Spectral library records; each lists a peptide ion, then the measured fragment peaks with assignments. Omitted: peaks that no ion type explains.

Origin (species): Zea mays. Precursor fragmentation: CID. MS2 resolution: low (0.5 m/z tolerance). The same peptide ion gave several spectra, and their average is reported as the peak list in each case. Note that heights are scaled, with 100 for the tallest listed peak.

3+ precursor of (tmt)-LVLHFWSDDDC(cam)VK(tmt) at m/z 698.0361
343.35 14 b1
346.70 21 b4^2+
376.24 57 y1
420.31 33 b5^2+
442.35 29 b2
475.41 25 y2
513.30 33 b6^2+
525.35 23 y7-H2O^2+
547.94 11 b7-H2O^2+
555.37 100 b3
556.37 18 b3 13C
557.11 33 b7^2+
614.56 46 b8^2+
627.55 13 y8^2+
635.40 38 y3
664.51 27 a4
671.90 25 b9^2+
729.52 56 b10^2+
750.44 27 y4
809.38 34 b11^2+
839.53 27 b5
858.85 23 b12^2+
865.45 23 y5
980.37 20 y6
1067.61 44 y7
1068.57 14 y7 13C
Probability: 99%